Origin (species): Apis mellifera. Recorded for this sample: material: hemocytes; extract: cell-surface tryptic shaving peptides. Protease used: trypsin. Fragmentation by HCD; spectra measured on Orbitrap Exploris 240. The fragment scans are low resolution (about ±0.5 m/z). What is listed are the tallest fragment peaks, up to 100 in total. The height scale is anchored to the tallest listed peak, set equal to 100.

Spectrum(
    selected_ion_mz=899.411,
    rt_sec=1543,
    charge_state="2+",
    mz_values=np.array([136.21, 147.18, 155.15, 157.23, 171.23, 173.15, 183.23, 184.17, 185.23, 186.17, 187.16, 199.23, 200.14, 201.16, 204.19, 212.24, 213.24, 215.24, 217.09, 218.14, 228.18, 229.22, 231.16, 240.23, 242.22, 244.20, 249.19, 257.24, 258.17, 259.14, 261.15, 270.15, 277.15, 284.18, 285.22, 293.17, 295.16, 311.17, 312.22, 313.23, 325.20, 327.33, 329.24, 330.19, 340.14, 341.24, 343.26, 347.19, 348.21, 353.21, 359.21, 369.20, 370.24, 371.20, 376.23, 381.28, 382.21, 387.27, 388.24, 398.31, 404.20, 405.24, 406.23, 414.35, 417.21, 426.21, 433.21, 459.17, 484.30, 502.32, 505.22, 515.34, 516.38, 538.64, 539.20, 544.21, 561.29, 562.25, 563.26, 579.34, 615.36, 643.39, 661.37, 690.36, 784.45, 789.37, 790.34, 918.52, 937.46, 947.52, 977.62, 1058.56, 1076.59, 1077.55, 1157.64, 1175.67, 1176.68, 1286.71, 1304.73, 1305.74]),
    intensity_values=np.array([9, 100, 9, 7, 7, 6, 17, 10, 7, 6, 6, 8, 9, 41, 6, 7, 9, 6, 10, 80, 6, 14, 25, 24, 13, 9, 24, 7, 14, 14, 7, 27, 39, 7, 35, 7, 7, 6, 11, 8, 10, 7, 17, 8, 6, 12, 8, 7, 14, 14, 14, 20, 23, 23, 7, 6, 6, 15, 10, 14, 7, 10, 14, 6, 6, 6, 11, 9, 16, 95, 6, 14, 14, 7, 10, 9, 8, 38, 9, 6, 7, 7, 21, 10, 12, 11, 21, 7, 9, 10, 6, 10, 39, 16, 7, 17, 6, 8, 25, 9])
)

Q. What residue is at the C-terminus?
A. Glutamine, Q.

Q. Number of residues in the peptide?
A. A total of 16 residues.

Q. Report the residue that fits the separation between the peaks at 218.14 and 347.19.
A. The step is 129.05; glutamate (E) has residue mass 129.04 and matches it.

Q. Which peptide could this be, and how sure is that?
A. VGTEKPGDYEVEFEAQ
Est. probability: 0.99

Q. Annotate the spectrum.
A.
ion	m/z
y1	147.18
y2	218.14
y3	347.19
b2	157.23
b3	258.17
b4	387.27
b5	515.34
b8	784.45
b9	947.52
b10	1076.59
b11	1175.67
b12	1304.73
y2-18	200.14
y2-17	201.16
y3-18	329.24
b3-18	240.23
b4-18	369.20
b10-18	1058.56
b11-18	1157.64
b12-18	1286.71
a4	359.21
Imm-Y	136.21
b10 13C	1077.55
b11 13C	1176.68
b12 13C	1305.74

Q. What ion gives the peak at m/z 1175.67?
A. m/z 1175.67 is assigned as b11, that is, the first 11 residues (VGTEKPGDYEV), charge 1+.

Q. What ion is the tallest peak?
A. m/z 147.18 represents y1, namely the last residue (Q), charge 1+.

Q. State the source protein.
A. Apolipophorins (LOC408961, A0A7M7SQ18), residues 1299 to 1314.